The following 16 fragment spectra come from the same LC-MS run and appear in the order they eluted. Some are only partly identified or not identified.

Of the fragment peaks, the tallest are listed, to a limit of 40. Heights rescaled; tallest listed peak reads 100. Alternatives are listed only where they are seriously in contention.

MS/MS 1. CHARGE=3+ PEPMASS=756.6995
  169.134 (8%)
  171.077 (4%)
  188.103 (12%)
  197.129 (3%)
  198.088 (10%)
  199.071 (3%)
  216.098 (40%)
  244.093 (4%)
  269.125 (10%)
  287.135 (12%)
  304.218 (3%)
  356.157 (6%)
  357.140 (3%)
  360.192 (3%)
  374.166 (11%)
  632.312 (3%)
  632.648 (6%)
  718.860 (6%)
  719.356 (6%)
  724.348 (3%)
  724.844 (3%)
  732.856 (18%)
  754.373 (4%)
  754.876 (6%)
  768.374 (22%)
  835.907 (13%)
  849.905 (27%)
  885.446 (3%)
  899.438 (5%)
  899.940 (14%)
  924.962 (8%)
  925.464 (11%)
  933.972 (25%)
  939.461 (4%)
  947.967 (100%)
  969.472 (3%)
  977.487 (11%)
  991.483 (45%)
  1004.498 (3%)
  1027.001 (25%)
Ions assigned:
169.134 → int(PV-CO)
188.103 → a2
197.129 → int(PV)
198.088 → b2-H2O
199.071 → b2-NH3
216.098 → b2
244.093 → int(AGS(+27.99))
269.125 → b3-H2O
287.135 → b3
356.157 → b4-H2O
357.140 → b4-NH3
360.192 → int(PVY)
374.166 → b4
724.348 → y15-NH3++
724.844 → y15-NH3++ 13C
732.856 → y15++
768.374 → y16++
849.905 → y17++
899.438 → y18++
939.461 → y19-NH3++
947.967 → y19++
991.483 → y20++
1027.001 → y21++
Rank 1: NTASPVYAGS(+27.99)TAESLRGTSAGSR - 5%; or NTASPVYAGSTAESLRGTS(+27.99)AGSR - 5%; or NTASPVYAGSTAESLRGTSAGS(+27.99)R - 5%; or NTASPVYAGSTAES(+27.99)LRGTSAGSR - 5%
Same sequence; the site is what is uncertain.

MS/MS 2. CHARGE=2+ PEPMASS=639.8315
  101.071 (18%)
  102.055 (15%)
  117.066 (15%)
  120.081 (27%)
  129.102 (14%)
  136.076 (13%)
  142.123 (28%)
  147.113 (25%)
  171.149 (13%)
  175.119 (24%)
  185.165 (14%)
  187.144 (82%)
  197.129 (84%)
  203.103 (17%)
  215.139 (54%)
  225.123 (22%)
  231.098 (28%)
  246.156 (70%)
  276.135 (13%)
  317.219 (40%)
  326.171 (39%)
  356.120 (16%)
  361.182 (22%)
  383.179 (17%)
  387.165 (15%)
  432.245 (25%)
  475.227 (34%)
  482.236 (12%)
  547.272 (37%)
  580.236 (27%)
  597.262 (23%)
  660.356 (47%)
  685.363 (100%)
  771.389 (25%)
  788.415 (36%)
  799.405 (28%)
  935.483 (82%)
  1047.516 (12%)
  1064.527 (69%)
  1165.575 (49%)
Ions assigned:
101.071 → imm Q
102.055 → imm E
120.081 → imm F
129.102 → y1-H2O
147.113 → y1
187.144 → a2
197.129 → b2-H2O
203.103 → int(TE-CO)
215.139 → b2
231.098 → int(TE)
276.135 → int(FQ)
317.219 → y3
326.171 → b3-H2O
432.245 → y4
547.272 → y5
660.356 → y6
771.389 → y7-NH3
788.415 → y7
935.483 → y8
1064.527 → y9
1165.575 → y10
Rank 1: ITEFQLDN(+0.98)GLK - 99%

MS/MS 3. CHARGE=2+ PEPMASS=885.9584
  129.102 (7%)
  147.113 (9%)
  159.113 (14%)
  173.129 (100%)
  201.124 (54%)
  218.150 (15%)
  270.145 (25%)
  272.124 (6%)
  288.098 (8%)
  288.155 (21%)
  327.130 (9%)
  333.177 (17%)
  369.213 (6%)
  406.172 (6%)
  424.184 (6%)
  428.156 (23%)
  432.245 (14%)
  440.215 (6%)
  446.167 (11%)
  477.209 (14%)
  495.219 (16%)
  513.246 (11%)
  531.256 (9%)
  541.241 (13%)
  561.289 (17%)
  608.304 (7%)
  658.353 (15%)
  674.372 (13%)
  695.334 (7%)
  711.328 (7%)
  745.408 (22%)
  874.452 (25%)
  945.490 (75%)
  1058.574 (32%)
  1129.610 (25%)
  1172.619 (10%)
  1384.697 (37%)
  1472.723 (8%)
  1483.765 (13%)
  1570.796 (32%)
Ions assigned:
129.102 → y1-H2O
147.113 → y1
173.129 → a2
201.124 → b2
218.150 → y2
270.145 → b3-H2O
272.124 → int(AEA)
288.155 → b3
327.130 → int(N(-17.03)GTA)
333.177 → y3
369.213 → b4-H2O
432.245 → y4
561.289 → y5
674.372 → y6
695.334 → b8-H2O
745.408 → y7
874.452 → y8
945.490 → y9
1058.574 → y10
1129.610 → y11
1384.697 → y14
1483.765 → y15
1570.796 → y16
Rank 1: SISVN(-17.03)GTAIAEALEVDAK - 70%

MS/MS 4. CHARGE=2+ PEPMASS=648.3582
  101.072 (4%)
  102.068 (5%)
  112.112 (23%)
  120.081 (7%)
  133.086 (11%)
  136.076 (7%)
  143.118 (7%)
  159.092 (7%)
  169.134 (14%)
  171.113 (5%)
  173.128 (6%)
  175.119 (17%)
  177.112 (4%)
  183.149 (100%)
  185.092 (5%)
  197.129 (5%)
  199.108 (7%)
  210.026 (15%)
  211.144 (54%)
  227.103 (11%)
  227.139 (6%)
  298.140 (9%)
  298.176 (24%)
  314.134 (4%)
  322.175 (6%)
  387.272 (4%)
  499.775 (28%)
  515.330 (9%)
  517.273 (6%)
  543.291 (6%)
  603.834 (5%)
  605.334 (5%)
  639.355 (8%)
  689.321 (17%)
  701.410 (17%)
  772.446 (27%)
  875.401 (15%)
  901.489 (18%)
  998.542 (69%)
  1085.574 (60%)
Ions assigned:
101.072 → imm Q
159.092 → imm W
175.119 → y1
183.149 → a2
185.092 → int(SP)
199.108 → int(PE-CO)
211.144 → b2
227.103 → int(PE)
298.140 → int(PEA)
298.176 → b3
314.134 → int(SPE)
387.272 → y3
499.775 → y8++
515.330 → y4
543.291 → y9++
639.355 → parent-H2O++
701.410 → y5
772.446 → y6
901.489 → y7
998.542 → y8
1085.574 → y9
Rank 1: (+26.02)-ALSPEAWQLVR - 65%

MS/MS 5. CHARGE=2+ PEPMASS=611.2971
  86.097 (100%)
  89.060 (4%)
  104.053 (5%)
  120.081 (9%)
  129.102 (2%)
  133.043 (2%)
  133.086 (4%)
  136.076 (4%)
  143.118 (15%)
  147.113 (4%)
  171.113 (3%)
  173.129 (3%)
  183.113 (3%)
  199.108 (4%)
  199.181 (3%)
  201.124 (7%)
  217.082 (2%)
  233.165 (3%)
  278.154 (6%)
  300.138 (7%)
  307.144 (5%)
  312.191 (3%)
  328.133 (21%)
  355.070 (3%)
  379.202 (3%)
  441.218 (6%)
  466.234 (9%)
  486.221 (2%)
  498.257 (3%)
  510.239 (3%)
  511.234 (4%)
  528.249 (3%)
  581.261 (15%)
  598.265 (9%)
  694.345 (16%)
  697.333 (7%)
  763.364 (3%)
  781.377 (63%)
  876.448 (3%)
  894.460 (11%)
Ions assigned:
86.097 → imm L/I
104.053 → imm M
129.102 → y1-H2O
147.113 → y1
173.129 → int(LS-CO)
183.113 → int(LS-H2O)
201.124 → int(LS)
278.154 → y2
300.138 → a3
328.133 → b3
379.202 → y3
441.218 → b4
466.234 → y4
510.239 → b5-H2O
528.249 → b5
581.261 → y5
694.345 → y6
763.364 → y7-H2O
781.377 → y7
876.448 → y8-H2O
894.460 → y8
Rank 1: C(+39.99)ALLSIDSTMK - 70%

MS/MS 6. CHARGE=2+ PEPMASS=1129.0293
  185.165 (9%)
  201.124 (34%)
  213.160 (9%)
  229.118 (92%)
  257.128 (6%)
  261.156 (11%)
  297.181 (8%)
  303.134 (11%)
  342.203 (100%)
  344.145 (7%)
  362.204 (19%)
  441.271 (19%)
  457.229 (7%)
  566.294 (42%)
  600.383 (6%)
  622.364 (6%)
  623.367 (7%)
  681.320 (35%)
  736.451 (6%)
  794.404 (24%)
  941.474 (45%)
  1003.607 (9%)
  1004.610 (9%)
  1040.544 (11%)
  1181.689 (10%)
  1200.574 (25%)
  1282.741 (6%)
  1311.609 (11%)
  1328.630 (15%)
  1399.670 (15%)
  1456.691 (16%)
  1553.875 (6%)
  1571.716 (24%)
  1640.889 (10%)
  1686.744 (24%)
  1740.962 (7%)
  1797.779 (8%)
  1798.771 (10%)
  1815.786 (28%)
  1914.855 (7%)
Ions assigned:
185.165 → int(LV-CO)
201.124 → a2
213.160 → int(LV)
229.118 → b2
261.156 → y2
342.203 → b3
344.145 → int(VED)
362.204 → y3
441.271 → b4
457.229 → int(LVED)
566.294 → y5
681.320 → y6
794.404 → y7
941.474 → y8
1040.544 → y9
1200.574 → y10
1311.609 → y11-NH3
1328.630 → y11
1399.670 → y12
1456.691 → y13
1571.716 → y14
1686.744 → y15
1797.779 → y16-H2O
1798.771 → y16-NH3
1815.786 → y16
1914.855 → y17
Rank 1: DLLVEDN(+0.98)GAQC(+57.02)VFLDGFTNK via the M+1 peak - 90%

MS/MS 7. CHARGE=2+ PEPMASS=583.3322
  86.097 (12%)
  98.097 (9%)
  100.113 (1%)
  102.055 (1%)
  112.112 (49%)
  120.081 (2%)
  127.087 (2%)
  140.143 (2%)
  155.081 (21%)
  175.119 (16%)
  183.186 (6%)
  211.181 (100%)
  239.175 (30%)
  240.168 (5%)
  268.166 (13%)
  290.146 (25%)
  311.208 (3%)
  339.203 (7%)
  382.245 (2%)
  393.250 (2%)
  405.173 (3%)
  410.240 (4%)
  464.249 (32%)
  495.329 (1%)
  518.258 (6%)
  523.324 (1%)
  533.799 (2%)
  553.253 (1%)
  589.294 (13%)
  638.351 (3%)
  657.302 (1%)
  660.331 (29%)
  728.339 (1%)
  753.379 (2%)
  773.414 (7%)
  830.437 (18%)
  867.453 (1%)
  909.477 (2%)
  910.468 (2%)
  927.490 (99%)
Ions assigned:
86.097 → imm L/I
98.097 → a1
127.087 → int(PG-CO)
155.081 → int(PG)
175.119 → y1
211.181 → a2
239.175 → b2
268.166 → int(LPG)
290.146 → y2
339.203 → int(PGIA)
393.250 → b4
405.173 → y3
410.240 → int(PGIAA)
464.249 → y9++
518.258 → y4
523.324 → int(PGIAAL)
589.294 → y5
660.331 → y6
773.414 → y7
830.437 → y8
909.477 → y9-H2O
910.468 → y9-NH3
927.490 → y9
Rank 1: (+26.02)-VLPGIAALDDR - 50%

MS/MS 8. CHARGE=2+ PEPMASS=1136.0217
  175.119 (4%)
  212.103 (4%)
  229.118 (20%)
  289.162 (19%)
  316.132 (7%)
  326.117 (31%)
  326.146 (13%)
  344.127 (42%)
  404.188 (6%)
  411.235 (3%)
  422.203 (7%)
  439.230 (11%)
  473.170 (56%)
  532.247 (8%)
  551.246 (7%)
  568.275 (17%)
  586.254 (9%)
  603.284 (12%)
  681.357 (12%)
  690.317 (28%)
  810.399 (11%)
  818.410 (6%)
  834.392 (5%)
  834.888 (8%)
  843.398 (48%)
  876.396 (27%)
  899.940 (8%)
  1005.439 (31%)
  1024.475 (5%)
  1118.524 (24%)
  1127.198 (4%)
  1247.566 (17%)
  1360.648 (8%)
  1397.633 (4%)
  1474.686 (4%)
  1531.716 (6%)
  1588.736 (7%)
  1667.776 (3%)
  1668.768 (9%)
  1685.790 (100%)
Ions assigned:
175.119 → y1
212.103 → int(PGG)
229.118 → int(VE)
289.162 → y2
316.132 → a3
326.117 → b3-H2O
326.146 → int(PGGN)
344.127 → b3
404.188 → y3
439.230 → int(PGGNL)
473.170 → b4
532.247 → y4
568.275 → int(PGGNLE)
586.254 → b5
603.284 → y5
690.317 → y6
834.392 → y15-H2O++
834.888 → y15-NH3++
843.398 → y15++
876.396 → y7
899.940 → y16++
1005.439 → y8
1024.475 → b10
1118.524 → y9
1247.566 → y10
1360.648 → y11
1474.686 → y12
1531.716 → y13
1588.736 → y14
1667.776 → y15-H2O
1668.768 → b15
1685.790 → y15
Rank 1: C(+39.99)TVELPGGNLEIEWSAQDNR - 70%

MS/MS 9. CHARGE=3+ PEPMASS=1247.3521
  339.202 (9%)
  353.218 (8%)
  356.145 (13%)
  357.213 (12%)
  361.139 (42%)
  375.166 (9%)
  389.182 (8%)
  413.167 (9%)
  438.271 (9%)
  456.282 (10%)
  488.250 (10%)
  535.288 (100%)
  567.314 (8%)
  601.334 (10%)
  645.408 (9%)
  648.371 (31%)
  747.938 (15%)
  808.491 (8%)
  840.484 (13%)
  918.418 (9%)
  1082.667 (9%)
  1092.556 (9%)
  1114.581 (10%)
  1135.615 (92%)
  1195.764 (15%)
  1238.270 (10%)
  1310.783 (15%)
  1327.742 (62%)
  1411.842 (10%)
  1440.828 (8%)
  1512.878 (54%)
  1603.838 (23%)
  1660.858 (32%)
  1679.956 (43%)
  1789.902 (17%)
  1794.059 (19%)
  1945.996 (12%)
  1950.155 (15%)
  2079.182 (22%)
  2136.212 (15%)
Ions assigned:
339.202 → int(PALG)
356.145 → int(PEE)
375.166 → int(PNY)
389.182 → int(PYQ)
413.167 → int(EGPE)
438.271 → int(PQVL)
488.250 → int(IPNY)
535.288 → y4
567.314 → int(PALGVE)
601.334 → int(PNYIL)
645.408 → b5
648.371 → y5
747.938 → b13-H2O++
1082.667 → b9
1135.615 → y9
1195.764 → b10
1310.783 → b11
1411.842 → b12
1512.878 → b13
1603.838 → y13
1660.858 → y14
1789.902 → y15
1794.059 → b16
1945.996 → y17
1950.155 → b18
2079.182 → b19
2136.212 → b20
Rank 1: YLLVRPQVLLDTTPALGVEGPEEIPNYILPYQK via the M+1 peak - 90%

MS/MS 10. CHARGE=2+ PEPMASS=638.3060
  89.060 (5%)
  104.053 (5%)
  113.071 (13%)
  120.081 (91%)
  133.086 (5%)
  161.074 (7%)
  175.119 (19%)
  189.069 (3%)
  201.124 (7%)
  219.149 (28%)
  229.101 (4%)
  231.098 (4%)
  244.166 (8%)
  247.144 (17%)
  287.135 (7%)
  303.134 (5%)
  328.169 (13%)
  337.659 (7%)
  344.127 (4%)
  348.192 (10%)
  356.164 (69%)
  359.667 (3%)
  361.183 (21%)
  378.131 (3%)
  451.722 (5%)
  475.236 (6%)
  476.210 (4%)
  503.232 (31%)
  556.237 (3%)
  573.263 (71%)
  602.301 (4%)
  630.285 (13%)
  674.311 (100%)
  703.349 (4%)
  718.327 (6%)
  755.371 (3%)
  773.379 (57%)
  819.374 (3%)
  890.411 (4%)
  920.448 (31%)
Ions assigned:
120.081 → imm F
175.119 → y1
201.124 → int(VT)
219.149 → int(VF-CO)
229.101 → a2
247.144 → int(VF)
287.135 → y5++
328.169 → a3
337.659 → y6++
348.192 → int(FVT)
356.164 → b3
361.183 → y3
451.722 → y8-H2O++
475.236 → a4
476.210 → y4
503.232 → b4
556.237 → y5-NH3
573.263 → y5
602.301 → b5
674.311 → y6
703.349 → b6
755.371 → y7-H2O
773.379 → y7
920.448 → y8
Rank 1: C(+39.99)LVFVTPDADR - 70%

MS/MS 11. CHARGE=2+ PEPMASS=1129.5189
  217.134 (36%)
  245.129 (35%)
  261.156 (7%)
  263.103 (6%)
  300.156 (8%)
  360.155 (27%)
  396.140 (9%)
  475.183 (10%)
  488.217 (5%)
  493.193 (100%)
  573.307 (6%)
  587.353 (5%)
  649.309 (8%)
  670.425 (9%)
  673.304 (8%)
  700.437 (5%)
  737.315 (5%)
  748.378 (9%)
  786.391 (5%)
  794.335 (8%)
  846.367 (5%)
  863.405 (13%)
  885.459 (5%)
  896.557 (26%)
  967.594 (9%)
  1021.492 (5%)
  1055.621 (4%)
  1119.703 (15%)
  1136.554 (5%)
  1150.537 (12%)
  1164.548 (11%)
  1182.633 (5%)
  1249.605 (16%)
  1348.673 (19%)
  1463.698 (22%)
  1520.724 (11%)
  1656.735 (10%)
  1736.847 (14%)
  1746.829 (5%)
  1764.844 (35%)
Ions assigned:
217.134 → int(PF-CO)
245.129 → int(PF)
263.103 → int(FD)
300.156 → b3
360.155 → int(PFD)
396.140 → y3
475.183 → y4-H2O
488.217 → b5
493.193 → y4
649.309 → int(PWHEV)
737.315 → y6
748.378 → int(PWHEVV)
794.335 → y7
1021.492 → b9
1150.537 → b10
1249.605 → b11
1348.673 → b12
1463.698 → b13
1520.724 → b14
1656.735 → y14
1736.847 → a16
1746.829 → b16-H2O
1764.844 → b16
Rank 1: LGEMGLPWHEVVN(+0.98)GPFPFDD via the M+1 peak - 90%

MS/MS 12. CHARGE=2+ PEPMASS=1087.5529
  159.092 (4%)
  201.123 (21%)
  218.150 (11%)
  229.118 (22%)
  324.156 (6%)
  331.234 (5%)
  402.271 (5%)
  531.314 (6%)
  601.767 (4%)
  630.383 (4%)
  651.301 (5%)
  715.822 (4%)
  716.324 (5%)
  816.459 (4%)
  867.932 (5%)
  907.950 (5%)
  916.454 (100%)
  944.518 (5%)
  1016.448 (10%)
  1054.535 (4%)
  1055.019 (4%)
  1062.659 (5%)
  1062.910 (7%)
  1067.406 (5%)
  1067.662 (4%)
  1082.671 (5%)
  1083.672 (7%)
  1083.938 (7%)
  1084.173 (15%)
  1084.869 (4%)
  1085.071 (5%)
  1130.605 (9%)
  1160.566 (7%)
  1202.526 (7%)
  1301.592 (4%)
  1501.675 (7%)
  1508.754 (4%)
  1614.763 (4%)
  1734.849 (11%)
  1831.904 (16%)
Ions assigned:
159.092 → imm W
201.123 → a2
218.150 → y2
229.118 → b2
324.156 → int(PPE)
331.234 → y3
402.271 → y4
531.314 → y5
630.383 → y6
816.459 → y7
867.932 → y14++
907.950 → y15-NH3++
916.454 → y15++
944.518 → y8
1130.605 → y9
1508.754 → y12
1734.849 → y14
1831.904 → y15
Rank 1: DILPPETNYWQWVEAIAK via the M+1 peak - 99%

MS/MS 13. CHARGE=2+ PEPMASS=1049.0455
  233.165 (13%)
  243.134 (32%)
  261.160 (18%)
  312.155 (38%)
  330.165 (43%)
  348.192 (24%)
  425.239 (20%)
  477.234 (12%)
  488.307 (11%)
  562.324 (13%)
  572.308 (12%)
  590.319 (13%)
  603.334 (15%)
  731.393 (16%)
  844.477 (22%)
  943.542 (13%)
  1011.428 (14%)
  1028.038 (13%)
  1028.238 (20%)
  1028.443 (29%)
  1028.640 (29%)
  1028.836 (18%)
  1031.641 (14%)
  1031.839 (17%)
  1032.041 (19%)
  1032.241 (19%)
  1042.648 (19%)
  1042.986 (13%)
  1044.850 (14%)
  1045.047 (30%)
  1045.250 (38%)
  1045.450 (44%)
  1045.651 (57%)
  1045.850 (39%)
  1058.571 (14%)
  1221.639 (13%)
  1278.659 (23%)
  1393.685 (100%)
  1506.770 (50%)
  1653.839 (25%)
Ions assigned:
233.165 → int(LF-CO)
243.134 → b2
261.160 → int(LF)
312.155 → b3-H2O
330.165 → b3
348.192 → int(SLF)
425.239 → b4-H2O
477.234 → int(ESLF)
488.307 → y4
562.324 → a5
572.308 → b5-H2O
590.319 → b5
603.334 → y5
731.393 → y6
844.477 → y7
943.542 → y8
1058.571 → y9
1221.639 → y10
1278.659 → y11
1393.685 → y12
1506.770 → y13
1653.839 → y14
Rank 1: LESLFLN(+0.98)GYDVLQDLVEK via the M+1 peak - 90%

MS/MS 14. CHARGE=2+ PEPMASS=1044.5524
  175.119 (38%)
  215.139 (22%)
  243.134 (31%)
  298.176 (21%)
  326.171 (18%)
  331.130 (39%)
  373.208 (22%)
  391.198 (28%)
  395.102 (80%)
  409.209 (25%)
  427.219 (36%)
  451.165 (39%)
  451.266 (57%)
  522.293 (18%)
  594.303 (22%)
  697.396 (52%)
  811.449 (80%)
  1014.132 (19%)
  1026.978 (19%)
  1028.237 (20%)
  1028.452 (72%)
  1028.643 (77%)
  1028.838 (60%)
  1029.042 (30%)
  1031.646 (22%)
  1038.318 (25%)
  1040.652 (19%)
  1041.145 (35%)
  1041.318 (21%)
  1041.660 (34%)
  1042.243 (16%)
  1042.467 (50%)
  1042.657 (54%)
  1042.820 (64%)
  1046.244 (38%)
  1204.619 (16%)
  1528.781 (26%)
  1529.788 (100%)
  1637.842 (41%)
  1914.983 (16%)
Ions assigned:
215.139 → a2
243.134 → b2
326.171 → b3-H2O
391.198 → y3-NH3
427.219 → b4-H2O
594.303 → y4
1528.781 → y12
1529.788 → y12 13C
Rank 1: ELTTLPDIYYVLAWNFK via the M+2 peak - 60%

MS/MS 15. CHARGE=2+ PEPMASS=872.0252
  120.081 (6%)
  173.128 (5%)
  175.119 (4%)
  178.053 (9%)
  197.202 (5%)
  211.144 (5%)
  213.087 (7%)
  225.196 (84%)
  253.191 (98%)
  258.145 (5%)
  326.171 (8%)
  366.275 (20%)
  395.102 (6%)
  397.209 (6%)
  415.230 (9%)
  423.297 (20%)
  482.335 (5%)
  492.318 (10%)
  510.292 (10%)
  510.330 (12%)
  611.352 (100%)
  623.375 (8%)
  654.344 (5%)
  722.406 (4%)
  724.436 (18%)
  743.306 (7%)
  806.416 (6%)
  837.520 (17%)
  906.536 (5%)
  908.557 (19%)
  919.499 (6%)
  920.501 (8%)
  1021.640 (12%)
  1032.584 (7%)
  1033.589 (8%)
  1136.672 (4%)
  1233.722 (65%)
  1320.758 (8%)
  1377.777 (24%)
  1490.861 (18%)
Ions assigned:
211.144 → int(IP)
213.087 → int(PD)
225.196 → a2
253.191 → b2
258.145 → int(LGS)
326.171 → int(PDL)
366.275 → b3
397.209 → int(PDLA)
415.230 → y5
423.297 → b4
482.335 → a5
492.318 → b5-H2O
510.292 → int(PDLAL)
510.330 → b5
611.352 → y7
623.375 → int(PDLALI)
722.406 → b7
724.436 → y8
837.520 → y9
906.536 → b9
908.557 → y10
1021.640 → y11
1136.672 → y12
1233.722 → y13
1320.758 → y14
1377.777 → y15
1490.861 → y16
Rank 1: (+26.02)-ILLGSPDLALIPVGGGPK - 80%

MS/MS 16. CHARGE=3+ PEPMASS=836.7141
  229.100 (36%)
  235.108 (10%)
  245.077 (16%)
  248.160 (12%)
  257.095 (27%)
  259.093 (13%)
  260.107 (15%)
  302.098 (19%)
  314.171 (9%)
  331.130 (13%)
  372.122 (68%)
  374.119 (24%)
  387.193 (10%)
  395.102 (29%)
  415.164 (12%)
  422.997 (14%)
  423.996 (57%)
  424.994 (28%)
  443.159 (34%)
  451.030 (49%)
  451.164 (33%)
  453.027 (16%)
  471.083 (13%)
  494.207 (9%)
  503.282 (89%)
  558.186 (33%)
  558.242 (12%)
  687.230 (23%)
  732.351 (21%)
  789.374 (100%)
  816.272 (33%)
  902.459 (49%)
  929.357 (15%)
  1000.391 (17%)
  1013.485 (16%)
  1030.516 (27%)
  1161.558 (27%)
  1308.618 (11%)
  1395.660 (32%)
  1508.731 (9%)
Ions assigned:
229.100 → a2
235.108 → int(SF)
245.077 → int(DE)
248.160 → y2
257.095 → b2
259.093 → int(EE)
260.107 → int(MQ)
302.098 → int(DAD)
314.171 → int(ELA)
372.122 → b3
374.119 → int(DEE)
415.164 → a4
443.159 → b4
494.207 → int(SFMQ)
503.282 → y5
558.186 → b5
687.230 → b6
732.351 → y7
789.374 → y8
816.272 → b7
902.459 → y9
929.357 → b8
1000.391 → b9
1013.485 → y10-NH3
1030.516 → y10
1161.558 → y11
1308.618 → y12
1395.660 → y13
1508.731 → y14
Rank 1: C(+39.99)LDADEELAISFMQIGNDPSATK - 75%

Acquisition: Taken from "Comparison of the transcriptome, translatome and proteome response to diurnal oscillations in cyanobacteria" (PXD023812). Source organism: Synechocystis sp. PCC 6803 substr. GT-I. Sample conditions: strain: PCC 6803 substrain GT-I; material: cells; medium: BG-11; setting: turbidostat photobioreactor, artificial day-night light regime, 7% CO2. The peptides come from proteins digested with trypsin. Precursors were fragmented using HCD; instrument: Q Exactive HF.